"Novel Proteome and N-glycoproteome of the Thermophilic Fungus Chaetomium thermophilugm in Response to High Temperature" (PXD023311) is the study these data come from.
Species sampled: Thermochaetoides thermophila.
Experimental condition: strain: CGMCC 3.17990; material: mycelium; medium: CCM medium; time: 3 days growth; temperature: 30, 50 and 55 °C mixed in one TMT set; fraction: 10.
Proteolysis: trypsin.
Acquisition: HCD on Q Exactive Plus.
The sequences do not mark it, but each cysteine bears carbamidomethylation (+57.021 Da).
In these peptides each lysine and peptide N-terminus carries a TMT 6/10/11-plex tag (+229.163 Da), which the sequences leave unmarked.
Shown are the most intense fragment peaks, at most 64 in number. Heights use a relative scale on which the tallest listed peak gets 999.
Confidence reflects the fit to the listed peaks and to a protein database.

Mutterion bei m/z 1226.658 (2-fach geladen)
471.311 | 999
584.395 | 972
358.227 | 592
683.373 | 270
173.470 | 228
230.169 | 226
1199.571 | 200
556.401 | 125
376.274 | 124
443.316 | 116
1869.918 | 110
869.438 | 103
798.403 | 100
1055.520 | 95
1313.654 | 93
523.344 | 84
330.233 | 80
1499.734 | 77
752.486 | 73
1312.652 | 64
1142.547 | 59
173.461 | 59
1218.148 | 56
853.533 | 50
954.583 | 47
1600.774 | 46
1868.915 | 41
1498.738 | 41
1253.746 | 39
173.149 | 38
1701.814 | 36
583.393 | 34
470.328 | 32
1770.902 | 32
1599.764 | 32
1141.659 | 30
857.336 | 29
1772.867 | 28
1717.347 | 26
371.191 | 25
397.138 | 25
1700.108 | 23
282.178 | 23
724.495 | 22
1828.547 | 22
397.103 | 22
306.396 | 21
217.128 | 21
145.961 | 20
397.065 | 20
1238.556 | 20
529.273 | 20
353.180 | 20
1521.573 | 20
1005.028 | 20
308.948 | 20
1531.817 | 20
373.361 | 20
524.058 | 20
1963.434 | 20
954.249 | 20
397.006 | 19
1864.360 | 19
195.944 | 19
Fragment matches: 230.169 -> intact tag | 282.178 -> internal IPA | 330.233 -> a1 | 358.227 -> b1 | 371.191 -> internal PATT | 376.274 -> y1 | 443.316 -> a2 | 471.311 -> b2 | 523.344 -> y2 | 556.401 -> a3 | 584.395 -> b3 | 683.373 -> y3 | 724.495 -> a5 | 752.486 -> b5 | 798.403 -> y4 | 853.533 -> b6 | 869.438 -> y5 | 954.583 -> b7 | 1055.520 -> y6 | 1142.547 -> y7 | 1199.571 -> y8 | 1218.148 -> precursor-NH3++ | 1253.746 -> b9 | 1312.652 -> y9 | 1313.654 -> y9 isotope | 1498.738 -> y10 | 1599.764 -> y11 | 1600.774 -> y11 isotope | 1868.915 -> y14
Top candidate: QLIPATTWLGSWAN(+0.98)CFK
Est. probability: 99%
PTMs: deamidation on N14 | Formula: C109[13C]8H176N24[15N]2O29S | Calculated monoisotopic mass: 2451.3026 Da | Cleavages seen: 15 of 16 | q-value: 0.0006 | Organism: Chaetomium thermophilum | Measured neutral mass: 2451.301 Da | Residues the ladder does not order: P4-A5